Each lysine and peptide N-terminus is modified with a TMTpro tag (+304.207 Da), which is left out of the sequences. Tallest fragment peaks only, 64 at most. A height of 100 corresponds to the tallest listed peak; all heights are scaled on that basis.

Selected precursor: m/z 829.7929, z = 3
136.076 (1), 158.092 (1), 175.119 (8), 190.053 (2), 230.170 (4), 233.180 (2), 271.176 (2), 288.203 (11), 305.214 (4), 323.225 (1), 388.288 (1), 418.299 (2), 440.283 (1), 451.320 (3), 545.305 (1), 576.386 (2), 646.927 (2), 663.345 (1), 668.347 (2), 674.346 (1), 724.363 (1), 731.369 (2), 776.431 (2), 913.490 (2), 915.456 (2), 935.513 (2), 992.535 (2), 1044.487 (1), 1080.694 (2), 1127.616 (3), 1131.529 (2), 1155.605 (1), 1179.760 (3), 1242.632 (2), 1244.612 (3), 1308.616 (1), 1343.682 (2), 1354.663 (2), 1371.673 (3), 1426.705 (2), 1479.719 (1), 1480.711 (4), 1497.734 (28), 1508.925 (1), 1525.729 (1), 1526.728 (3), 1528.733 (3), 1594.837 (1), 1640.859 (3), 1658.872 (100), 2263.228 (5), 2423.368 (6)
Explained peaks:
- y2, 288.20
- y1, 175.12
- intact tag, 305.21
- b5, 1179.76
- y11-CH4SO, 1244.61
- b1, 418.30
- y12-CH4SO, 1343.68
- b4, 1080.69
- y10-CH4SO, 1131.53
- y8-CH4SO, 915.46
- b6 2+, 646.93
- y2-NH3, 271.18
- b8, 1508.93
- y4, 545.31
- y1-NH3, 158.09
- y11, 1308.62
- y5, 674.35
Candidate: LKETVLSEGTM[+15.9949]EQELR, probable, 90%
Modifications: oxidation on M11; Bonds covered: 9 of 15; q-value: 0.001; Residues whose order the peaks leave open: K2-T4, S7-E8, G9-M11, Q13-E14

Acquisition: The sample is from Mus musculus. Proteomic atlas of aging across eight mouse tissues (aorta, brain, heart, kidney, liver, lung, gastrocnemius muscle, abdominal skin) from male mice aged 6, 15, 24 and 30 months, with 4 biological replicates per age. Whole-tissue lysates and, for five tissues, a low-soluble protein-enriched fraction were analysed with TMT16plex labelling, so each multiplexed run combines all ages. Digest: trypsin. Mass spectrometer used: Orbitrap Fusion Lumos.